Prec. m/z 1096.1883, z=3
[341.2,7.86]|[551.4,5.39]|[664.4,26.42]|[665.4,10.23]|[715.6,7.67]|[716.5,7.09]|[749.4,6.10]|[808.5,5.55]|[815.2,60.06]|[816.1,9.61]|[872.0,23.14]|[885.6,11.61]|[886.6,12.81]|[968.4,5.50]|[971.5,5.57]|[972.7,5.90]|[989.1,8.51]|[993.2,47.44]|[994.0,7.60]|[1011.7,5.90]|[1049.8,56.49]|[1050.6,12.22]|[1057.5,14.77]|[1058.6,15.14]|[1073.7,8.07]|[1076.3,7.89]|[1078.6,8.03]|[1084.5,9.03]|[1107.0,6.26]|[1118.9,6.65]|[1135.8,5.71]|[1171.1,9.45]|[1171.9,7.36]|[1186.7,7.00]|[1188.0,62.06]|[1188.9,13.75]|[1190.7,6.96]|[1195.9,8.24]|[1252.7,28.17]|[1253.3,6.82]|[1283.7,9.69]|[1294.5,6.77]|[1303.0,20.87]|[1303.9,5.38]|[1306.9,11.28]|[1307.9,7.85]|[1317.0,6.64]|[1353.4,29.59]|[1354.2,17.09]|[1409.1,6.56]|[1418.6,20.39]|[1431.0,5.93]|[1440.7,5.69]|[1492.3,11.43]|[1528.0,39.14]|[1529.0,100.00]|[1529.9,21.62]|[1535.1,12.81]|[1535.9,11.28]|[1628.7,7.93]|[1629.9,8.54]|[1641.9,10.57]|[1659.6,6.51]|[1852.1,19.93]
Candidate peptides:
  AFSFETTEYILDQLPC(cam)WLTYTNAETHK(+8) (fairly high, 90%)
Modifications: carbamidomethylation on C16 and a heavy SILAC label on K27
Chemical formula: C144[13C]6H216N32[15N]2O47S
Matched intensity: 35%
Cleavages seen: 10 of 26
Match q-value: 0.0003
Protein's organism: Staphylococcus aureus
Neutral mass: 3285.543 Da
Stretches of unproven order: A1-F2, S3-E5, T7-E8, D12-L14, P15-T19, T21-K27
What each peak is:
[341.2,7.86] <unknown>|[551.4,5.39] <unknown>|[664.4,26.42] <unknown>|[665.4,10.23] <unknown>|[715.6,7.67] <unknown>|[716.5,7.09] <unknown>|[749.4,6.10] <unknown>|[808.5,5.55] <y7>|[815.2,60.06] <y13(2+)>|[816.1,9.61] <unknown>|[872.0,23.14] <unknown>|[885.6,11.61] <unknown>|[886.6,12.81] <unknown>|[968.4,5.50] <unknown>|[971.5,5.57] <y8>|[972.7,5.90] <unknown>|[989.1,8.51] <unknown>|[993.2,47.44] <y16(2+)>|[994.0,7.60] <unknown>|[1011.7,5.90] <unknown>|[1049.8,56.49] <y17(2+)>|[1050.6,12.22] <unknown>|[1057.5,14.77] <unknown>|[1058.6,15.14] <b9-H2O>|[1073.7,8.07] <unknown>|[1076.3,7.89] <b9>|[1078.6,8.03] <unknown>|[1084.5,9.03] <unknown>|[1107.0,6.26] <unknown>|[1118.9,6.65] <unknown>|[1135.8,5.71] <unknown>|[1171.1,9.45] <unknown>|[1171.9,7.36] <unknown>|[1186.7,7.00] <unknown>|[1188.0,62.06] <y19(2+)>|[1188.9,13.75] <unknown>|[1190.7,6.96] <unknown>|[1195.9,8.24] <unknown>|[1252.7,28.17] <unknown>|[1253.3,6.82] <unknown>|[1283.7,9.69] <unknown>|[1294.5,6.77] <unknown>|[1303.0,20.87] <y21(2+)>|[1303.9,5.38] <unknown>|[1306.9,11.28] <unknown>|[1307.9,7.85] <unknown>|[1317.0,6.64] <unknown>|[1353.4,29.59] <y22(2+)>|[1354.2,17.09] <unknown>|[1409.1,6.56] <unknown>|[1418.6,20.39] <unknown>|[1431.0,5.93] <unknown>|[1440.7,5.69] <unknown>|[1492.3,11.43] <unknown>|[1528.0,39.14] <unknown>|[1529.0,100.00] <unknown>|[1529.9,21.62] <unknown>|[1535.1,12.81] <y25(2+)>|[1535.9,11.28] <unknown>|[1628.7,7.93] <y13>|[1629.9,8.54] <y13+i>|[1641.9,10.57] <unknown>|[1659.6,6.51] <unknown>|[1852.1,19.93] <unknown>

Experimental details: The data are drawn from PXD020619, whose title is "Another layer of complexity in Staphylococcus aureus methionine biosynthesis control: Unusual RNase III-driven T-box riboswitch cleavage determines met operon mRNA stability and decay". The sample analysed here came from Staphylococcus aureus subsp. aureus str. Newman. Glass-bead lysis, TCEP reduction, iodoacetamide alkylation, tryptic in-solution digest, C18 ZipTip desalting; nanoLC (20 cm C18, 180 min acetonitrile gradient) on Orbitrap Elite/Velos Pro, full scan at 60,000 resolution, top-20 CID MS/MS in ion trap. The proteins underwent trypsin digestion. Fragment tolerance: 0.5 m/z.